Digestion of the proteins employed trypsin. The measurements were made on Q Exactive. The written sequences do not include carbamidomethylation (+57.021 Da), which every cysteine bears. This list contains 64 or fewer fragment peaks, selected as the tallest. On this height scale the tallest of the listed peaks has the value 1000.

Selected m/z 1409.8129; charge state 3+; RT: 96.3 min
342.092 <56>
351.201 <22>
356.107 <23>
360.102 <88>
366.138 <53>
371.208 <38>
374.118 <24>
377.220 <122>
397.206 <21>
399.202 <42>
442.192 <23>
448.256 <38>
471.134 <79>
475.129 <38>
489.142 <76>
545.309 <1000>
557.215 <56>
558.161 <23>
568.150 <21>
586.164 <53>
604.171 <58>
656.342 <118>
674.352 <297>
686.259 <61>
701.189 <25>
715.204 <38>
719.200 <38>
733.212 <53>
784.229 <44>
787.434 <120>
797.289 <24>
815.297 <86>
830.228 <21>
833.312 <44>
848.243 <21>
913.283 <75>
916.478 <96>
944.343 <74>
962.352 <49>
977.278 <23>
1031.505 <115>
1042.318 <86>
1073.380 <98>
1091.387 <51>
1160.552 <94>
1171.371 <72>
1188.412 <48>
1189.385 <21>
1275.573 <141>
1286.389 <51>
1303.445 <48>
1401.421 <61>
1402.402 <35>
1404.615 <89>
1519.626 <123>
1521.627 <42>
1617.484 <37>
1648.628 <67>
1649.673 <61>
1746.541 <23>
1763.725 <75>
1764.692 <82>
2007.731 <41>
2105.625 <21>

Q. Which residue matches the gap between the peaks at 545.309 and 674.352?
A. The observed gap, 129.043, agrees with the residue mass of glutamate (E), 129.043.

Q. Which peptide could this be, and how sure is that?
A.
- KEDS[Phospho]DEEEEDDSEEDDEDDEDEDEDEDEIEPAVMK | 0.99

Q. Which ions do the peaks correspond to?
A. 342.09 -> internal EDD-H2O, 356.11 -> internal DEE-H2O, 360.10 -> internal EDD, 374.12 -> internal DEE, 377.22 -> y3, 397.21 -> internal EPAV, 399.20 -> internal PAVM, 442.19 -> b4-H3PO4, 448.26 -> y4, 475.13 -> internal DDED, 489.14 -> internal EEDD, 545.31 -> y5, 557.22 -> b5-H3PO4, 656.34 -> y6-H2O, 674.35 -> y6, 686.26 -> b6-H3PO4, 784.23 -> b6, 787.43 -> y7, 815.30 -> b7-H3PO4, 913.28 -> b7, 916.48 -> y8, 944.34 -> b8-H3PO4, 1031.51 -> y9, 1042.32 -> b8, 1073.38 -> b9-H3PO4, 1160.55 -> y10, 1171.37 -> b9, 1188.41 -> b10-H3PO4, 1275.57 -> y11, 1286.39 -> b10, 1303.45 -> b11-H3PO4, 1401.42 -> b11, 1404.62 -> y12, 1519.63 -> y13, 1617.48 -> b13, 1746.54 -> b14, 1763.73 -> y15, 2105.63 -> b17